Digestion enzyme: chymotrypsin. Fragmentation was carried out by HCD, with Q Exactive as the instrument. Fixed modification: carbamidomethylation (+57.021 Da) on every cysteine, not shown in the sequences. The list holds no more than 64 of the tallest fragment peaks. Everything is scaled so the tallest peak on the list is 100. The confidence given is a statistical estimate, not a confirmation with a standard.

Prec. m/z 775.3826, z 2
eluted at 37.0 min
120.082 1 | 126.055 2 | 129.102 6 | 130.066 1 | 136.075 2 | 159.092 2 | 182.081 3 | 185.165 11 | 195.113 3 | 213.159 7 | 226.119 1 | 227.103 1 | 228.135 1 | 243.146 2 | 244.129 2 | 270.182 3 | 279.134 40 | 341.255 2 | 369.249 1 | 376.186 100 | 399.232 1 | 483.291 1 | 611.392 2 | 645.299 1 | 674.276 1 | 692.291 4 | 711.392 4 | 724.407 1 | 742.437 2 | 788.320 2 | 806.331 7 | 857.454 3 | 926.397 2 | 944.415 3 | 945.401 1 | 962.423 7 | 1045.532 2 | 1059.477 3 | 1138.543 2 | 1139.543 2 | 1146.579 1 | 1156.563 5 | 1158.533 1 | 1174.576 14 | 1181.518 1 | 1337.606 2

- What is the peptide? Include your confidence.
  IVGVNKMDSTEPPY [near certain]

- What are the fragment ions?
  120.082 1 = unknown | 126.055 2 = unknown | 129.102 6 = unknown | 130.066 1 = unknown | 136.075 2 = immonium Y | 159.092 2 = unknown | 182.081 3 = y1 | 185.165 11 = a2 | 195.113 3 = internal PP | 213.159 7 = b2 | 226.119 1 = unknown | 227.103 1 = internal EP | 228.135 1 = unknown | 243.146 2 = internal NK | 244.129 2 = unknown | 270.182 3 = b3 | 279.134 40 = y2 | 341.255 2 = a4 | 369.249 1 = b4 | 376.186 100 = y3 | 399.232 1 = internal GVNK | 483.291 1 = b5 | 611.392 2 = b6 | 645.299 1 = unknown | 674.276 1 = unknown | 692.291 4 = unknown | 711.392 4 = unknown | 724.407 1 = unknown | 742.437 2 = unknown | 788.320 2 = unknown | 806.331 7 = unknown | 857.454 3 = b8 | 926.397 2 = unknown | 944.415 3 = unknown | 945.401 1 = unknown | 962.423 7 = unknown | 1045.532 2 = b10 | 1059.477 3 = unknown | 1138.543 2 = unknown | 1139.543 2 = unknown | 1146.579 1 = a11 | 1156.563 5 = b11-H2O | 1158.533 1 = unknown | 1174.576 14 = b11 | 1181.518 1 = y10 | 1337.606 2 = y12

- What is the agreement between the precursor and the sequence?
  Against the calculated m/z of 775.3820, the error is +0.8 ppm.

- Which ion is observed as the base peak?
  The identity of the m/z 376.186 peak is y3: the last 3 residues (PPY), charge 1+.

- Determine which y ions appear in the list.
  y1, y2, y3, y10 and y12.

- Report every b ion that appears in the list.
  b2, b3, b4, b5, b6, b8, b10 and b11.